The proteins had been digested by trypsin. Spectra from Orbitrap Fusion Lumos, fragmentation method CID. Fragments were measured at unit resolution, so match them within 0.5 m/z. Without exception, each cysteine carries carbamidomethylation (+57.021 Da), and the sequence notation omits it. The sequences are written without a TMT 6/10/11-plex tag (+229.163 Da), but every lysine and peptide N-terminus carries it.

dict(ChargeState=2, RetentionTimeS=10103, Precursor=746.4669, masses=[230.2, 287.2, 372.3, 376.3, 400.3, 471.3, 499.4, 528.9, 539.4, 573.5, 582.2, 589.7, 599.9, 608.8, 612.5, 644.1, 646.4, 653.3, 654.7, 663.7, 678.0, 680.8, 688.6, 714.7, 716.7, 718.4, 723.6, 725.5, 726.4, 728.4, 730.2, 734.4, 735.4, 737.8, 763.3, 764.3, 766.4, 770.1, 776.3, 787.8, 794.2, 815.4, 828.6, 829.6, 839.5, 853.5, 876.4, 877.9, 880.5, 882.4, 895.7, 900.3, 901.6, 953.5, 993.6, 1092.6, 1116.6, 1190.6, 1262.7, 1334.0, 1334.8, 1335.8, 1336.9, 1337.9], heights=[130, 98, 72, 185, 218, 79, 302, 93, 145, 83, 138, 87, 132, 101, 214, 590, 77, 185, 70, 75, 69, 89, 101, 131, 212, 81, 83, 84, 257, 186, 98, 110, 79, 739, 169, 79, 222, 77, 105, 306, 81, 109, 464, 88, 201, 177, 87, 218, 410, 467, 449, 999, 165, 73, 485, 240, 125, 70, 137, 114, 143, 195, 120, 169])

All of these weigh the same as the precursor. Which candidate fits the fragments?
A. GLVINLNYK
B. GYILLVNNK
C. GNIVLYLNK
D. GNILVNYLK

GLVINLNYK, choice A. Series b and y, matched ions: 15 for A, 3 for B, 5 for C and 5 for D.

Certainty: secure
Peak labels:
  287.2 b1
  372.3 a2
  376.3 y1
  400.3 b2
  471.3 a3
  499.4 b3
  539.4 y2
  612.5 b4
  653.3 y3
  726.4 b5
  737.8 parent-H2O(2+)
  766.4 y4
  839.5 b6
  880.5 y5
  953.5 b7
  993.6 y6
  1092.6 y7
  1116.6 b8